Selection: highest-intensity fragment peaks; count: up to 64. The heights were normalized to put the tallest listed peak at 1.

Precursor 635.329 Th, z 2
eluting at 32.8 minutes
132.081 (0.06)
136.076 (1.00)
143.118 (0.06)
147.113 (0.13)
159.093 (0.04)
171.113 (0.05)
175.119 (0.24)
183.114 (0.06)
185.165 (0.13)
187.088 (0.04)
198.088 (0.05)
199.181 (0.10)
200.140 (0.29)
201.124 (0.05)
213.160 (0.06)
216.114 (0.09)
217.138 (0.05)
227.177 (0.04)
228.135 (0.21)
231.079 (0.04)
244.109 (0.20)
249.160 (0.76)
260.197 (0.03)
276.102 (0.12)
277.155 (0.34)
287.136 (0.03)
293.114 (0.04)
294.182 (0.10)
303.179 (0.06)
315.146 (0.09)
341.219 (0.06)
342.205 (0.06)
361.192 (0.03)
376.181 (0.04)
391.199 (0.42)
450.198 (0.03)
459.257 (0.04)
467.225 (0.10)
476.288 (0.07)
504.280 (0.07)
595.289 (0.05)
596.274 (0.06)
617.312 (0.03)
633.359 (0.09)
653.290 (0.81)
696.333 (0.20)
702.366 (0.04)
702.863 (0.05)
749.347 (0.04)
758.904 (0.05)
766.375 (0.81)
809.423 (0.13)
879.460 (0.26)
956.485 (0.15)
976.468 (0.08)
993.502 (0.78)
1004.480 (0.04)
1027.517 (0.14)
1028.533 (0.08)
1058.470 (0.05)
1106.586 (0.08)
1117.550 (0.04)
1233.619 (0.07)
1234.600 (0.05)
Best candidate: YLNILGEYER
Confidence: near certain, 99%
Not ruled out: none close
Molecular formula: C58H88N14O18
Theoretical neutral mass: 1268.6401 Da
Explained intensity: 71%
Peptide ends: one end was not made by the enzyme
What each peak is:
136.076: immonium Y
766.375: y6
653.290: y5
993.502: y8
249.160: a2
391.199: b3
277.155: b2
200.140: int. LN-CO
879.460: y7
175.119: y1
228.135: int. LN
199.181: int. IL-CO
467.225: y3
976.468: y8-NH3
1106.586: y9
476.288: a4
504.280: b4
341.219: int. LNI
143.118: int. LG-CO
596.274: y4
171.113: int. LG
227.177: int. IL
749.347: y6-NH3
293.114: int. EY
450.198: y3-NH3
287.136: y2-NH3

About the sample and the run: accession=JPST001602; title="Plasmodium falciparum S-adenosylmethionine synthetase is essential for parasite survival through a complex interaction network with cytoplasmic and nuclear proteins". Experimental condition: organism: Plasmodium falciparum; strain: NF54; extract: streptavidin pull-down of biotinylated proteins; method: nanoLC-MS/MS Orbitrap Exploris 480 DDA positive mode. Proteolysis: trypsin. The peptide ions were fragmented by HCD.